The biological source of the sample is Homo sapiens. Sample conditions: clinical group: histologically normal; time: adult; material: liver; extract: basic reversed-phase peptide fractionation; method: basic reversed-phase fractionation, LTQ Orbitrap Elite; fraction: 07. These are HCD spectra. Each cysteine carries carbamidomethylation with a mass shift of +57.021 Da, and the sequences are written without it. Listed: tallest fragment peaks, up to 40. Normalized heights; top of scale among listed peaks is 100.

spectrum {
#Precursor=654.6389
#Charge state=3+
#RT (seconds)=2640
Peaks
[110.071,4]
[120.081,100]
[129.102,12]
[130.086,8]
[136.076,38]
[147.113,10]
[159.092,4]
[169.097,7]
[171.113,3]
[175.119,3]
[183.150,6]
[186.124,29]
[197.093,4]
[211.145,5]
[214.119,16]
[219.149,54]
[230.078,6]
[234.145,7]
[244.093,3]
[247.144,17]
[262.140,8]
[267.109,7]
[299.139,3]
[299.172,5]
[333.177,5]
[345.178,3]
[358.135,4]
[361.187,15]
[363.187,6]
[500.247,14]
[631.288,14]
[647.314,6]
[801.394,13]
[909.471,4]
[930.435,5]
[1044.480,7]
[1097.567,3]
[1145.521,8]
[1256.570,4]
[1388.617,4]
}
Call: FVNVNDQTNEGIMHESK
P(correct): 0.99
PTMs: none
Calculated mass: 1960.8949 Da
Explained intensity: 79%
Bonds covered: 12 of 16
From protein: Carbamoyl-phosphate synthase [ammonia], mitochondrial (CPS1, P31327)
Neutral mass: 1960.895 Da
Residues whose order the peaks leave open: F1-V2, V4-N5, D6-Q7, G11-I12
Annotated peaks: 147.113 (y1), 234.145 (y2), 363.187 (y3), 500.247 (y4), 631.288 (y5), 801.394 (y7), 930.435 (y8), 1044.480 (y9), 1145.521 (y10), 1388.617 (y12), 247.144 (b2), 361.187 (b3), 129.102 (y1-H2O), 130.086 (y1-NH3), 345.178 (y3-H2O), 1256.570 (y11-NH3), 219.149 (a2), 171.113 (internal-GI), 186.124 (internal-VN-CO), 214.119 (internal-VN), 230.078 (internal-ND), 244.093 (internal-DQ), 267.109 (internal-HE), 358.135 (internal-NDQ), 110.071 (immonium H), 120.081 (immonium F)